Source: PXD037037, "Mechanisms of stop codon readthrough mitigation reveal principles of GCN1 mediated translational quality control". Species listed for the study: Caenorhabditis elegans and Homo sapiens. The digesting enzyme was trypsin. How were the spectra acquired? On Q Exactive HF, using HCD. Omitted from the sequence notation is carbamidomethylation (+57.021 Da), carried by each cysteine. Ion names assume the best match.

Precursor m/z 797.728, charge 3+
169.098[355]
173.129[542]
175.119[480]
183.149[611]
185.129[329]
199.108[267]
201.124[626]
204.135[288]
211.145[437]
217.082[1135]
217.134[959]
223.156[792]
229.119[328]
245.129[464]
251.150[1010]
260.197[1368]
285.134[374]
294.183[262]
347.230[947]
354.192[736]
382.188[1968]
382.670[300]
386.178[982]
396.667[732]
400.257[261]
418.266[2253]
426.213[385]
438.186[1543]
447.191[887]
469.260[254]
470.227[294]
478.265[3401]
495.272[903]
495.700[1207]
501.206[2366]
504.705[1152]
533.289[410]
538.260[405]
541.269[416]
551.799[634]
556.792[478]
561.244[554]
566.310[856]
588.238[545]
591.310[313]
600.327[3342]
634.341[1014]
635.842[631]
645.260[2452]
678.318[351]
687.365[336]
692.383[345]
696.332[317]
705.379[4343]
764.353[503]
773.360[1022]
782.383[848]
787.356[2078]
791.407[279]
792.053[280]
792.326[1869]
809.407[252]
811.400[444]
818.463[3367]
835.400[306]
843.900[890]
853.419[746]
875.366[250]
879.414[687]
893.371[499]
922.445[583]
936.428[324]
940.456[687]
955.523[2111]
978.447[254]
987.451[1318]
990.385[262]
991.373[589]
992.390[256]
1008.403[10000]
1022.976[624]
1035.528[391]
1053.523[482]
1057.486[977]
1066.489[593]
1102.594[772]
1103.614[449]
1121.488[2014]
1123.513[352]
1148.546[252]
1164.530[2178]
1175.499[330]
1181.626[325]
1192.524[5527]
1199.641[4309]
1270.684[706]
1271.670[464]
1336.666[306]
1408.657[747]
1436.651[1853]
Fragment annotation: 260.197: y2, 347.230: y3, 418.266: y4, 533.289: y5, 634.341: y6, 705.379: y7, 818.463: y8, 955.523: y9, 478.265: y9^2, 1102.594: y10, 551.799: y10^2, 1199.641: y11, 600.327: y11^2, 1270.684: y12, 635.842: y12^2, 692.383: y13^2, 386.178: b3, 501.206: b4, 588.238: b5, 645.260: b6, 792.326: b7, 396.667: b7^2, 893.371: b8, 447.191: b8^2, 1008.403: b9, 504.705: b9^2, 1121.488: b10, 561.244: b10^2, 1192.524: b11, 1436.651: b13, 787.356: b14^2, 843.900: b15^2, 879.414: b16^2, 987.451: b18^2, 1022.976: b19^2, 1066.489: b20^2, 400.257: y4-H2O, 201.124: y4-NH3^2, 687.365: y7-H2O, 469.260: y9-H2O^2, 1181.626: y11-H2O, 875.366: b8-H2O, 438.186: b8-H2O^2, 990.385: b9-H2O, 991.373: b9-NH3, 495.700: b9-H2O^2, 1175.499: b11-NH3, 978.447: b18-H2O^2, 1057.486: b20-H2O^2, 1164.530: a11, 1408.657: a13, 792.053: prec-NH3^3, 169.098: internal AP, 185.129: internal LA, 217.082: internal TD, 217.134: internal PF-CO, 223.156: internal HI-CO, 229.119: internal DL, 245.129: internal PF, 251.150: internal HI, 285.134: internal FH, 382.188: internal PFH, 495.272: internal PFHI, 566.310: internal PFHIA
Interpretation: RNDDSGFTDLAPFHIATDASLK
Estimated confidence: 0.99
Theoretical neutral mass: 2390.1503 Da
Matched intensity: 85%
Protein: MOSC domain-containing protein (CELE_F22B8.7, O45394)
Position in protein: 197-218
Species: Caenorhabditis elegans
Neutral mass: 2390.162 Da
Order taken from the database: R1-D3, L21-K22